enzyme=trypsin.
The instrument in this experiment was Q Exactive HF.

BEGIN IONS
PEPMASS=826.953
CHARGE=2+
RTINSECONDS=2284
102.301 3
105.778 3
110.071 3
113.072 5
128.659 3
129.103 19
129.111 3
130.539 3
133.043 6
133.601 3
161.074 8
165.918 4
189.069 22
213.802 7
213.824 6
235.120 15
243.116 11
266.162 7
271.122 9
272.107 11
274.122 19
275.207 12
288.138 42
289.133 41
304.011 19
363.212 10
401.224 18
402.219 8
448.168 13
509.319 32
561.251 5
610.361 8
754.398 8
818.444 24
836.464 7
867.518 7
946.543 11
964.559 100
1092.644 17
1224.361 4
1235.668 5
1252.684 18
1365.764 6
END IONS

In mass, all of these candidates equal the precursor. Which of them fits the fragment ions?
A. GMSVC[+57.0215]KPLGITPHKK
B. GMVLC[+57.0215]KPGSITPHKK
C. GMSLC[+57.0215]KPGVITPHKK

GMVLC[+57.0215]KPGSITPHKK, candidate B.

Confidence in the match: 0.99
Assignments: 275.207 [y2], 509.319 [y4], 610.361 [y5], 867.518 [y8], 964.559 [y9], 1092.644 [y10], 1252.684 [y11], 1365.764 [y12], 189.069 [b2], 288.138 [b3], 401.224 [b4], 561.251 [b5], 129.103 [y1-H2O], 946.543 [y9-H2O], 1235.668 [y11-NH3], 161.074 [a2], 818.444 [parent-NH3 2+], 235.120 [PH internal], 266.162 [HK internal], 274.122 [LC[+57.0215] internal], 289.133 [C[+57.0215]K internal], 363.212 [PHK internal], 402.219 [LC[+57.0215]K internal], 110.071 [imm. H], 133.043 [imm. C(cam)]